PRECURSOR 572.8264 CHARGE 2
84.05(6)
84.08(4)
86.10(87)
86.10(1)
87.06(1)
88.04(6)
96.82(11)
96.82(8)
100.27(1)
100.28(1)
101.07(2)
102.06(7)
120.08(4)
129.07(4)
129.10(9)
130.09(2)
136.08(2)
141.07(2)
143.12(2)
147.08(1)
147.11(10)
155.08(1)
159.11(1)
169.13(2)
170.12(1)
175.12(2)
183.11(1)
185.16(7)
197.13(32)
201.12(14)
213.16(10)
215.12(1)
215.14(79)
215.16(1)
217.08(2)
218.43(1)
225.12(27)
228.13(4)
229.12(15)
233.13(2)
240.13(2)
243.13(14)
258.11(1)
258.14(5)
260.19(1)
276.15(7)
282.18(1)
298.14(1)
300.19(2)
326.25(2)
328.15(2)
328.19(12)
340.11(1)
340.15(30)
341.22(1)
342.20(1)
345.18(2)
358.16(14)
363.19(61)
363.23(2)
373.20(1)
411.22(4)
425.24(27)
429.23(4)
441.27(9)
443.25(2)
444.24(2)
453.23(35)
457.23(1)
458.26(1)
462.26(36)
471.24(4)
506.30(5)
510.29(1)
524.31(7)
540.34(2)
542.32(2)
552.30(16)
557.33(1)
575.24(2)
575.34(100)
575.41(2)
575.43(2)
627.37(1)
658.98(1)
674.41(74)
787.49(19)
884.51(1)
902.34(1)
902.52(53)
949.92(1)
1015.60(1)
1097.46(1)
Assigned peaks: 147.11 [y1], 276.15 [y2], 363.19 [y3], 462.26 [y4], 575.34 [y5], 674.41 [y6], 787.49 [y7], 902.52 [y8], 1015.60 [y9], 243.13 [b2], 358.16 [b3], 471.24 [b4], 129.10 [y1-H2O], 130.09 [y1-NH3], 258.14 [y2-H2O], 345.18 [y3-H2O], 444.24 [y4-H2O], 557.33 [y5-H2O], 884.51 [y8-H2O], 443.25 [y8-NH3(2+)], 225.12 [b2-H2O], 340.15 [b3-H2O], 453.23 [b4-H2O], 552.30 [b5-H2O], 102.06 [a1], 215.14 [a2], 185.16 [int LV-CO], 201.12 [int LD-CO], 213.16 [int LV], 217.08 [int SE], 229.12 [int LD], 282.18 [int LVS-H2O], 300.19 [int LVS], 326.25 [int LVL], 328.19 [int DLV], 342.20 [int LDL], 429.23 [int LVSE], 441.27 [int LDLV], 84.05 [Imm-E-H2O], 84.08 [Imm-K-NH3], 86.10 [Imm-L/I], 88.04 [Imm-D]
Top candidate: ELDLVLVSEK
How sure: 0.99
Calculated mass: 1143.6387 Da; Neutral mass: 1143.638 Da

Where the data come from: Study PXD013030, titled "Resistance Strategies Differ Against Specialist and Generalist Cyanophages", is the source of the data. Proteins were digested with trypsin. Precursors were fragmented using HCD; instrument: Q Exactive.